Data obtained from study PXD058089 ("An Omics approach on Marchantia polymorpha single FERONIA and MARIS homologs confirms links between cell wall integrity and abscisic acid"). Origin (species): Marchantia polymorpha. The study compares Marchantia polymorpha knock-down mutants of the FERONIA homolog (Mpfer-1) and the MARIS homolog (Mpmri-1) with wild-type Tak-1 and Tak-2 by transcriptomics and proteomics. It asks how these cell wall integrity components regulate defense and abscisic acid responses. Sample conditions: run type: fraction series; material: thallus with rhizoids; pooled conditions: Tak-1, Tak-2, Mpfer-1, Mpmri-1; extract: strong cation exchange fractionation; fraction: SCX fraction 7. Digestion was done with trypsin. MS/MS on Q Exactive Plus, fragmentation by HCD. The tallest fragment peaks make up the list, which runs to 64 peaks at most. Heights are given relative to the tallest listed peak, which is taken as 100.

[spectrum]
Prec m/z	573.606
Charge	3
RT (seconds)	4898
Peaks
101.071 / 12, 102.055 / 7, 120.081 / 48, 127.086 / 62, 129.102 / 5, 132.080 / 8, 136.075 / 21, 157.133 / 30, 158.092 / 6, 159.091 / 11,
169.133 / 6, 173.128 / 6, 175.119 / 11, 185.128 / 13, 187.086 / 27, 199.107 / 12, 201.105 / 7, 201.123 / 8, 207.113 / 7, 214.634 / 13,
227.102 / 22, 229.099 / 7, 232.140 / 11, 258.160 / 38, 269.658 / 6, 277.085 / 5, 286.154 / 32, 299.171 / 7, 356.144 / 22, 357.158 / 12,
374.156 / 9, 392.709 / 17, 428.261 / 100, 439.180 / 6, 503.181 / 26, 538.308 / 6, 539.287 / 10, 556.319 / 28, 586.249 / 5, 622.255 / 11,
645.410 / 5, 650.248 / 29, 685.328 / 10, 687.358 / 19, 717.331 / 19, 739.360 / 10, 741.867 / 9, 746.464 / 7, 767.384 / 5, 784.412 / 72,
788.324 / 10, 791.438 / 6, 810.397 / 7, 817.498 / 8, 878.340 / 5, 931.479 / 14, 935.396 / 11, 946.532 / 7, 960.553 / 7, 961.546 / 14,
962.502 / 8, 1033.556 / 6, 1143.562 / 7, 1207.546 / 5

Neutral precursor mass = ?
Subtract 1.00728 from the m/z and multiply the result by 3: 1717.796 Da.

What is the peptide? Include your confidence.
VWPEEM(ox)FPMQPVGR
Confidence: 99%

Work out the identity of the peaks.
175.119 y1, 232.140 y2, 428.261 y4, 214.634 y4++, 556.319 y5, 687.358 y6, 784.412 y7, 392.709 y7++, 931.479 y8, 1207.546 y10, 717.331 y12++, 286.154 b2, 788.324 b6, 935.396 b7, 158.092 y1-NH3, 539.287 y5-NH3, 767.384 y7-NH3, 1143.562 y10-CH4SO, 685.328 y12-CH4SO++, 258.160 a2, 199.107 internal PE-CO, 201.105 internal PM-CO, 227.102 internal PE, 229.099 internal PM, 277.085 internal EM(ox), 356.144 internal PEE, 357.158 internal PMQ, 503.181 internal PEEM(ox), 650.248 internal PEEM(ox)F, 101.071 Imm-Q, 102.055 Imm-E, 120.081 Imm-F, 159.091 Imm-W

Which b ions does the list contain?
b2, b6 and b7.

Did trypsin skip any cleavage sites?
Missed cleavages: none.